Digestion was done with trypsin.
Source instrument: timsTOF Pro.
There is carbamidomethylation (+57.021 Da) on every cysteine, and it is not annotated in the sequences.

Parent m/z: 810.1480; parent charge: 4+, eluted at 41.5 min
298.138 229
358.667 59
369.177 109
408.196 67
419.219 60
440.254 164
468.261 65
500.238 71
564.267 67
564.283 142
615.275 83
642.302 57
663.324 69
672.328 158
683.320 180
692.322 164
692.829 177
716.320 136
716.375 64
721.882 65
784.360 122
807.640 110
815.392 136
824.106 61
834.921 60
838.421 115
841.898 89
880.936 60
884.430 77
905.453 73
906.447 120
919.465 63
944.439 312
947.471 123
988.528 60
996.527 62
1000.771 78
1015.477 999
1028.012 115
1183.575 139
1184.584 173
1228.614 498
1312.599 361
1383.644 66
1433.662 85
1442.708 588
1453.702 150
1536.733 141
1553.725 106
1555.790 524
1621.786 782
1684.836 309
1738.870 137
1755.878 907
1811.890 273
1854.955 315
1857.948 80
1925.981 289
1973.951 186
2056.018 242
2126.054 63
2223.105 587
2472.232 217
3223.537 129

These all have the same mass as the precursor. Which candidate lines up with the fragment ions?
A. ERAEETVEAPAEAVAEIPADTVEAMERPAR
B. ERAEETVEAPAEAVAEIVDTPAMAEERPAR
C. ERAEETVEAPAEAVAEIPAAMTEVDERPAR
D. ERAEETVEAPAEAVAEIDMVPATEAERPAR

B, that is, ERAEETVEAPAEAVAEIVDTPAMAEERPAR. Ion types: b and y; matched: 22 for A, 25 for B, 22 for C and 22 for D.

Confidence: 0.95
Annotation:
358.667,b6 2+
369.177,int. EAPA
408.196,b7 2+
564.283,y10 2+
615.275,b5
663.324,y12-H2O 2+
672.328,y12 2+
683.320,b13-H2O 2+
692.322,b13 2+
692.829,b13 2+ isotope
716.320,b6
815.392,b7
841.898,b16 2+
919.465,y17-NH3 2+
944.439,b8
1015.477,b9
1028.012,y19 2+
1183.575,b11
1184.584,b11 isotope
1228.614,y11
1312.599,b12
1383.644,b13
1442.708,y13
1536.733,b15-NH3
1553.725,b15
1555.790,y14
1684.836,y15
1738.870,y16-NH3
1755.878,y16
1854.955,y17
1925.981,y18
2126.054,y20
2223.105,y21